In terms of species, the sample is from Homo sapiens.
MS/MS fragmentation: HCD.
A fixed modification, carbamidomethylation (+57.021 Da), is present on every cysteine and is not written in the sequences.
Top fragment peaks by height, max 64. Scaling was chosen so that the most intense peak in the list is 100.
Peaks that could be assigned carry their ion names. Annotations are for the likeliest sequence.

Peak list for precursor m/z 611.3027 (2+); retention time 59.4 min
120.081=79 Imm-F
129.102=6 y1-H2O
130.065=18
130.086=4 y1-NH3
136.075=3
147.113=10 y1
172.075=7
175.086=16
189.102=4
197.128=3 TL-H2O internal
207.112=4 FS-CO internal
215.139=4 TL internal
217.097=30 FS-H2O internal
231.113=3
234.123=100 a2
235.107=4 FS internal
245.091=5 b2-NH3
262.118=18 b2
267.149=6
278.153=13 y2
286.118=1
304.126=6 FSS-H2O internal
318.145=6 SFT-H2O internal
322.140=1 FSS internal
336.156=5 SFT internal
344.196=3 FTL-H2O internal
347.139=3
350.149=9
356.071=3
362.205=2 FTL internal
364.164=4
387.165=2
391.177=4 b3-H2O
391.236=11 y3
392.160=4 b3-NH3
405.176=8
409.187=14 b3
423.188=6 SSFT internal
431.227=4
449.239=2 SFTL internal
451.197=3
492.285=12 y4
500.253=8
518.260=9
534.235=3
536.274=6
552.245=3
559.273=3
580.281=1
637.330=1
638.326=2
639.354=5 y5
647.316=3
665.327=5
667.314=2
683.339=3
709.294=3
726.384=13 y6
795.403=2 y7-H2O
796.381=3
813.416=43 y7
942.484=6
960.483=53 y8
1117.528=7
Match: NFFSSFTLMK
Confidence in the match: confident, 99%
Modifications: none
Formula: C58H84N12O15S
Error: +0.7 ppm
Intensity explained: 74%
From protein: N-acetyl-D-glucosamine kinase (NAGK, Q9UJ70)
Taxon: Homo sapiens
Order taken from the database: N1-F2